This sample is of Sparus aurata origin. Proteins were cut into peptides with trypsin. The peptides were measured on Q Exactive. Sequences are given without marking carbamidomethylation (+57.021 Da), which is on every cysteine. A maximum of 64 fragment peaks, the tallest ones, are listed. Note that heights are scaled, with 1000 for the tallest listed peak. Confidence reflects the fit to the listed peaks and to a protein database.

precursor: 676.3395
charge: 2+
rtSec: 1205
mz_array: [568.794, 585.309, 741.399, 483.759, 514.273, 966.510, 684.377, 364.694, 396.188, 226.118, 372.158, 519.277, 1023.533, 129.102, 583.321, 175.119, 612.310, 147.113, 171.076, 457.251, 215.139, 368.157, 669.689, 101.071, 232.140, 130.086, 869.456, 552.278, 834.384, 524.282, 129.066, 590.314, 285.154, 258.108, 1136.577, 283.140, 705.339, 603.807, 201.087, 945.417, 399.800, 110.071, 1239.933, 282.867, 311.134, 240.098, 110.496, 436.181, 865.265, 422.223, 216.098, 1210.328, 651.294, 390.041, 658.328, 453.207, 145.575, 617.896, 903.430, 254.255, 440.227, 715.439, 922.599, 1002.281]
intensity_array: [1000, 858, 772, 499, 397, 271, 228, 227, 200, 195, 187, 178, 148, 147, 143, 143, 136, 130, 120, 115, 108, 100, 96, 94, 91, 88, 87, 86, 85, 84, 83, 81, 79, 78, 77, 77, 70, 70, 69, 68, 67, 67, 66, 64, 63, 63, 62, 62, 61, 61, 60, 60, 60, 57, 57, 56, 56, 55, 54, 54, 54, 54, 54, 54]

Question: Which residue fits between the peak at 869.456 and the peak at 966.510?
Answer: The gap amounts to 97.054; the matching residue is proline (P) at residue mass 97.053.

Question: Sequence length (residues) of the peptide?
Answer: 15 amino acid residues.

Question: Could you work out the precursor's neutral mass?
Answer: 1350.664 Da, obtained as 2 × (m/z − 1.00728).

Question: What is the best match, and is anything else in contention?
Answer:
1. AGSP[Oxidation]GPQGVAGPQGR	90%

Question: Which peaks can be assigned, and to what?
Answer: {"101.071": "a2", "129.066": "b2", "171.076": "P[Oxidation]G internal", "175.119": "y1", "201.087": "SP[Oxidation] internal", "216.098": "b3", "226.118": "PQ internal", "232.140": "y2", "240.098": "GSP[Oxidation]-H2O internal", "258.108": "GSP[Oxidation] internal", "283.140": "GPQ internal", "285.154": "QGV internal", "311.134": "b4-H2O", "368.157": "b5-H2O", "396.188": "P[Oxidation]GPQ internal", "440.227": "y4-NH3", "453.207": "P[Oxidation]GPQG internal", "457.251": "y4", "483.759": "y10++", "514.273": "y5", "552.278": "P[Oxidation]GPQGV internal", "568.794": "y12++", "585.309": "y6", "612.310": "y13++", "684.377": "y7", "741.399": "y8", "869.456": "y9", "966.510": "y10", "1023.533": "y11", "1136.577": "y12"}

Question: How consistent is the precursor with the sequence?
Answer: Since the calculated m/z is 676.3393, the error works out to +0.3 ppm.

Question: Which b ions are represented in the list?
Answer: b2 and b3.

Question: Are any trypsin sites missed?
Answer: No.